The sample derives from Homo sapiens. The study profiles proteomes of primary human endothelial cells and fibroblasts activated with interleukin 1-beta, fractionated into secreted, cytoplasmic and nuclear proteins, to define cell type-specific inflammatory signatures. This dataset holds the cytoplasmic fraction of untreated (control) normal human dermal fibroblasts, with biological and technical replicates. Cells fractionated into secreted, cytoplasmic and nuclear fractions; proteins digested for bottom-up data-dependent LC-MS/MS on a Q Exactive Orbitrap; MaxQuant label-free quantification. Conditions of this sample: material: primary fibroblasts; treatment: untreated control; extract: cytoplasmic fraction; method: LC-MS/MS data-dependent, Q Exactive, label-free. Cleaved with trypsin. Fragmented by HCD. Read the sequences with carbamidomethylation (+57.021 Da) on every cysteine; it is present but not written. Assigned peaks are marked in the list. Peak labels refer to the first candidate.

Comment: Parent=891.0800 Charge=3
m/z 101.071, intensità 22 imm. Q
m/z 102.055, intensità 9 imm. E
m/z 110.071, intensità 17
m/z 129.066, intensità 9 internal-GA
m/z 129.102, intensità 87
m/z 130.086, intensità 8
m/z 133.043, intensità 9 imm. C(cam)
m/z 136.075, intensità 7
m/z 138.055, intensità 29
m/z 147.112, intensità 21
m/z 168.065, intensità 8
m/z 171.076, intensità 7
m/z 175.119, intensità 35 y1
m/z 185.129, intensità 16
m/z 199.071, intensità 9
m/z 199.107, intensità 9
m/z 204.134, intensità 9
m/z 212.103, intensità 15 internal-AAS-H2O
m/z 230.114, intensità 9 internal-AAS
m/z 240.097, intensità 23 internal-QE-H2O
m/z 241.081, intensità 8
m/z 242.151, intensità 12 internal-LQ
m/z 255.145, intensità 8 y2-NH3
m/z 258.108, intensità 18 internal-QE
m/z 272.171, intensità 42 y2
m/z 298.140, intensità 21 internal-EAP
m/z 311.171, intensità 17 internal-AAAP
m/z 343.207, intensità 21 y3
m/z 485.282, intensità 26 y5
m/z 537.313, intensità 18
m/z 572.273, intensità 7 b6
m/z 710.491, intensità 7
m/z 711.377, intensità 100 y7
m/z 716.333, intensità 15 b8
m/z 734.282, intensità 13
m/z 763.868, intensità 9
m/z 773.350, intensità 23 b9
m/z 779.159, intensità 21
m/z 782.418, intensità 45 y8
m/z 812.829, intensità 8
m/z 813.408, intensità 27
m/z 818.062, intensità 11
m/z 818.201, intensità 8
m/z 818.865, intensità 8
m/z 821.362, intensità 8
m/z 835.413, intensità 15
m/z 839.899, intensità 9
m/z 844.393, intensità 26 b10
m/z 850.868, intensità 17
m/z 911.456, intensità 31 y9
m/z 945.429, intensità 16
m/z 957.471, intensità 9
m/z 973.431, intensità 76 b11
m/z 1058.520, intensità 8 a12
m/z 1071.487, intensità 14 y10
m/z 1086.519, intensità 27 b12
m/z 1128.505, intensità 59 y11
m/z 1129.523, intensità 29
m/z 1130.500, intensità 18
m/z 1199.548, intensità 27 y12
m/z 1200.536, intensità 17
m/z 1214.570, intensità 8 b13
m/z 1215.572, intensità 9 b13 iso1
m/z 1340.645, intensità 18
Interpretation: RGEAASGSGAELQEQAGCEAPEAAAPR with an M+1 precursor (0.90)
Calculated monoisotopic mass: 2669.2100 Da; Source protein: Protein FAM8A1 (FAM8A1, Q9UBU6); Position in protein: 76-102